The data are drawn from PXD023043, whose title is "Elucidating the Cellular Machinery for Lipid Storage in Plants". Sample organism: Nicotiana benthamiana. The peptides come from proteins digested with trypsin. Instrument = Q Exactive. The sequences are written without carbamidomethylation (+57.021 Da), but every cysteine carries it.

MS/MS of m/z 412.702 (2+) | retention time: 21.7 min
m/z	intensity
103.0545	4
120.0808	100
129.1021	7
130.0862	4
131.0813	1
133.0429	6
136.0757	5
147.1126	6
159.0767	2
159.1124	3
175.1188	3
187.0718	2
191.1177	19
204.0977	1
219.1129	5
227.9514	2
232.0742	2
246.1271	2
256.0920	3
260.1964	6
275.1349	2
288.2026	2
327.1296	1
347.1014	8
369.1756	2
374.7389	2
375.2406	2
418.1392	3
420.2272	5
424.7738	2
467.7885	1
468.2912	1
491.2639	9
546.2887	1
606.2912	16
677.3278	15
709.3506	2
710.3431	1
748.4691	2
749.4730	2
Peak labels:
y1 +K: 147.1126
y2 +L: 260.1964
y3 +C: 420.2272
y4 +A: 491.2639
y5 +D: 606.2912
y6 +A: 677.3278
b2 +FA: 219.1129
y1-H2O: 129.1021
y1-NH3: 130.0862
a2: 191.1177
int(AD-CO): 159.0767
int(AD): 187.0718
int(AC): 232.0742
int(DAC): 347.1014
int(ADAC): 418.1392
immonium F: 120.0808
immonium C(cam): 133.0429
Candidate peptides: {"FADACLK": "99%"}
Modified residues: only the fixed ones | Elemental formula: C36H57N9O11S | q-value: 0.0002 | Order not shown by the fragments: none